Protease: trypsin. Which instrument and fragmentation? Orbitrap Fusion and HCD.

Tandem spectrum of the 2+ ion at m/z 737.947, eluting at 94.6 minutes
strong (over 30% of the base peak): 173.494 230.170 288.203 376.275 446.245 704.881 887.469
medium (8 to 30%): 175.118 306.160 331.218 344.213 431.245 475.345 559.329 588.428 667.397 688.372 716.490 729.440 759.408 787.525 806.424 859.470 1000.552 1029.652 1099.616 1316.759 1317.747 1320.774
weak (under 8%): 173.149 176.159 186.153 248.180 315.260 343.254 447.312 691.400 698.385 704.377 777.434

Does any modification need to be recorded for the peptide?
Yes, specifically a TMT 6/10/11-plex tag on the N-terminus and a TMT 6/10/11-plex tag on K9.

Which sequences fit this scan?
(tmt)-TDLEAQIVK(tmt) (very high, 99%)

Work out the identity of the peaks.
230.17 intact tag, 376.28 y_1, 446.25 b_2, 887.47 b_6, 688.37 b_4, 475.35 y_2, 1000.55 b_7, 759.41 b_5, 588.43 y_3, 787.53 y_5, 1029.65 y_7, 331.22 b_1, 559.33 b_3, 859.47 a_6, 729.44 precursor-NH3^2, 1099.62 b_8, 716.49 y_4

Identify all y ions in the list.
y1, y2, y3, y4, y5 and y7.

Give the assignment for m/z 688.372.
The ion at m/z 688.372 is b_4, corresponding to the first 4 residues (TDLE), charge 1+.